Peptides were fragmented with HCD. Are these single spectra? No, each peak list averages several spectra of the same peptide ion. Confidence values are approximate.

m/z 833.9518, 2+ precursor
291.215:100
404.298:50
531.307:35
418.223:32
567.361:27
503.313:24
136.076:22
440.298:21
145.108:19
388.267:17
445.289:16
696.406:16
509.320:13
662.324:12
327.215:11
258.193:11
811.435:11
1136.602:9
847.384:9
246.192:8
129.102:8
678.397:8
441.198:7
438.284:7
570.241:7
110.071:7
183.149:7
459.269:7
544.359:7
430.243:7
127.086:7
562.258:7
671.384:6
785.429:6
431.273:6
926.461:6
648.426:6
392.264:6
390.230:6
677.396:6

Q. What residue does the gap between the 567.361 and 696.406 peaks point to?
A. The gap is 129.045, which matches glutamate (E), residue mass 129.043.

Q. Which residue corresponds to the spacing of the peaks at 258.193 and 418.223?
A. The spacing of 160.030 matches cysteine (C) with carbamidomethylation, whose residue mass is 160.031.

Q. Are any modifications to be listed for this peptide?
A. Yes, an iTRAQ 4-plex tag on the N-terminus, carbamidomethylation on C2 and an iTRAQ 4-plex tag on K11.

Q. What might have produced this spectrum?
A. (+144.10)-LC(+57.02)IPIDDEYIK(+144.10)
Probability correct: 0.99

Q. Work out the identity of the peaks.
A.
* 136.076 = immonium Y
* 145.108 = whole tag
* 258.193 = b1
* 291.215 = y1
* 390.230 = a2
* 404.298 = y2
* 418.223 = b2
* 441.198 = int PIDD
* 503.313 = a3
* 531.307 = b3
* 567.361 = y3
* 570.241 = int PIDDE
* 678.397 = y4-H2O
* 696.406 = y4
* 811.435 = y5
* 926.461 = y6
* 1136.602 = y8

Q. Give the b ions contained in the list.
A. b1, b2 and b3.